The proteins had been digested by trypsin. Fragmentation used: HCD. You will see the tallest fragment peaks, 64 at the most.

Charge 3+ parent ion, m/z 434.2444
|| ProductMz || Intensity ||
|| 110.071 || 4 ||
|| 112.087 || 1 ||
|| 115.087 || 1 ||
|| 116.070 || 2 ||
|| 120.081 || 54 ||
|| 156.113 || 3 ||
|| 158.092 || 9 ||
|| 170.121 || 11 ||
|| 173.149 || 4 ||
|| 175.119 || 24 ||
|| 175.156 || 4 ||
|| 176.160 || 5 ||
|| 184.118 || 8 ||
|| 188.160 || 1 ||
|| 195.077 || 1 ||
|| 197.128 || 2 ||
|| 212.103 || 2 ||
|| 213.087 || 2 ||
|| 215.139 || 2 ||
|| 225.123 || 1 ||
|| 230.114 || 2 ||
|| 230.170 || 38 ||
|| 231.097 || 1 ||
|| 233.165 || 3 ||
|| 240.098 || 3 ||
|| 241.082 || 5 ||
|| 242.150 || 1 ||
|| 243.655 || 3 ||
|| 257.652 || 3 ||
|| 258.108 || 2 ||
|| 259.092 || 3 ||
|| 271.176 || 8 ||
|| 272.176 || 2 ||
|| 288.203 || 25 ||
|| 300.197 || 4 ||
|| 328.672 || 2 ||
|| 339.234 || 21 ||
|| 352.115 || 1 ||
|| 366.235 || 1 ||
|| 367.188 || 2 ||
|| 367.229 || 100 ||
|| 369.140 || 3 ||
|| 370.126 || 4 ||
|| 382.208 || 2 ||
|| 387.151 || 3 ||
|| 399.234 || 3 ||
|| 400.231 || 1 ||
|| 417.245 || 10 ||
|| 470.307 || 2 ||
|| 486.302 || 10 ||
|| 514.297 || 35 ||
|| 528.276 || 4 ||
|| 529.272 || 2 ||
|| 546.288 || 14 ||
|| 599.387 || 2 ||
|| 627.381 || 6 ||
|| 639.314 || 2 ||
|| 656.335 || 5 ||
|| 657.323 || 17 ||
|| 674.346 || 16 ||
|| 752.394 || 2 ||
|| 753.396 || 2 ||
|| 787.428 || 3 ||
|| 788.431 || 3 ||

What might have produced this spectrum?
[+229.1629]-HFLQEELR
Estimated confidence: almost certain, 99%

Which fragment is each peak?
b1 = 367.23; imm(F) = 120.08; whole tag = 230.17; b2 = 514.30; y2 = 288.20; y1 = 175.12; a1 = 339.23; y5-NH3 = 657.32; y5 = 674.35; y4 = 546.29; a2 = 486.30; y3 = 417.25; y1-NH3 = 158.09; y2-NH3 = 271.18; b1^2 = 184.12; b3 = 627.38; int(EE-H2O) = 241.08; y5-H2O = 656.34; y4-H2O = 528.28; imm(H) = 110.07; y6+i = 788.43; y6 = 787.43; b2^2 = 257.65; y3-H2O = 399.23; int(QEE) = 387.15; int(EE) = 259.09; int(QE-H2O) = 240.10; int(QEE-H2O) = 369.14; int(QE) = 258.11; y5-H2O^2 = 328.67; int(QE-CO) = 230.11; a3 = 599.39; imm(R-NH3) = 112.09; int(EE-CO) = 231.10; int(LQ) = 242.15

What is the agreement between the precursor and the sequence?
Calculated m/z: 434.2452; error: -1.9 ppm.

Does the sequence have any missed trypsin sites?
It has none.

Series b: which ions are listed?
b1, b2 and b3.

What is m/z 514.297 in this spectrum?
For m/z 514.297, the assignment is b2: the first 2 residues (HF), charge 1+.